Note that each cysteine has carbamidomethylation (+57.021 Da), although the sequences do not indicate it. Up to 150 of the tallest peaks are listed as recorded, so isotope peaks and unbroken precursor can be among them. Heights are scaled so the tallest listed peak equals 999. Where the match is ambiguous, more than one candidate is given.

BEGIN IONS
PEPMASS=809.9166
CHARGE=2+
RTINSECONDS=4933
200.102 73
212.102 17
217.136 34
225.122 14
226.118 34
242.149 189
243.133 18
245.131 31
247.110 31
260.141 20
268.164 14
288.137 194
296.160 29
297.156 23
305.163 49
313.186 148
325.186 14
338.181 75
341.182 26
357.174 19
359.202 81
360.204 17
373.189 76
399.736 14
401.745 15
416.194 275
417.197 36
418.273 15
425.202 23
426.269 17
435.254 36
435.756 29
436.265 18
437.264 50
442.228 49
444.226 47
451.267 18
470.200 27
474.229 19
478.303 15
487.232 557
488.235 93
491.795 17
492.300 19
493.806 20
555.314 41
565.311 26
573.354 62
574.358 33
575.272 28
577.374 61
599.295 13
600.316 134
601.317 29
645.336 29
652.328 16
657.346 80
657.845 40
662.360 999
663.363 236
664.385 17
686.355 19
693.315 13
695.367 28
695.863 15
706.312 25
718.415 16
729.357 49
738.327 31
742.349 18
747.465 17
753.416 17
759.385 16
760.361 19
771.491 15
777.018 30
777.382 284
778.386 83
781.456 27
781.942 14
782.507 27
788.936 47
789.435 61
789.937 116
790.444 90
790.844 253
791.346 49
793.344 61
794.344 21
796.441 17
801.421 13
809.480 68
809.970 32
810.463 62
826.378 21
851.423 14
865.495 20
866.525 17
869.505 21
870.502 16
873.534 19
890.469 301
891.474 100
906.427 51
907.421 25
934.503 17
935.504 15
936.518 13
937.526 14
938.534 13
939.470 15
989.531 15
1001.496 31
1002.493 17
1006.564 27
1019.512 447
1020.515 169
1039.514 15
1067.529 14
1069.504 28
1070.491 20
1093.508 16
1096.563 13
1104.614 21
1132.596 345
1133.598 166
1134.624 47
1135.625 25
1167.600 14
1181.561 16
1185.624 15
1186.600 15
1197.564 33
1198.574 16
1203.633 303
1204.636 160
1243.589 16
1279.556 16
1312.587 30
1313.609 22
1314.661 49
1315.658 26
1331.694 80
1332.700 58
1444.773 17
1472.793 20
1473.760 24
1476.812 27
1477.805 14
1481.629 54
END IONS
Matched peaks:
  338.181 y2 +YR
  451.267 y3 +L
  565.311 y4 +N
  662.360 y5 +P
  777.382 y6 +D
  890.469 y7 +L
  1019.512 y8 +E
  1132.596 y9 +L
  1203.633 y10 +A
  1331.694 y11 +Q
  1444.773 y12 +I
  288.137 b2 +(+43.01)-MI
  416.194 b3 +Q
  487.232 b4 +A
  600.316 b5 +L
  729.357 b6 +E
  645.336 y5-NH3
  760.361 y6-NH3
  1001.496 y8-H2O
  1185.624 y10-H2O
  1186.600 y10-NH3
  1314.661 y11-NH3
  657.346 y11-H2O^2+
  470.200 b4-NH3
  260.141 a2
  200.102 int(QA)
  212.102 int(PN)
  225.122 int(LE-H2O)
  242.149 int(IQ)
  243.133 int(LE)
  313.186 int(IQA)
  325.186 int(PNL)
  426.269 int(IQAL)
  442.228 int(QALE)
  417.197 b3 isotope
  488.235 b4 isotope
  601.317 b5 isotope
  657.845 y11-H2O^2+ isotope
  663.363 y5 isotope
  778.386 y6 isotope
  891.474 y7 isotope
  1002.493 y8-H2O isotope
  1020.515 y8 isotope
  1133.598 y9 isotope
  1204.636 y10 isotope
  1315.658 y11-NH3 isotope
  1332.700 y11 isotope
Possible sequences:
- (+43.01)-MIQALELDPNLYR | almost certain, 99%
Modified residues: carbamylation on the N-terminus | Calculated mass: 1617.8185 Da | From protein: Myosin-14 (MYH14, Q7Z406) | Protein positions: 767-779 | Taxon: Homo sapiens | Order not shown by the fragments: Y12-R13

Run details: Sample from Homo sapiens. Peptides were generated by digestion with trypsin. Fragmentation was carried out by HCD.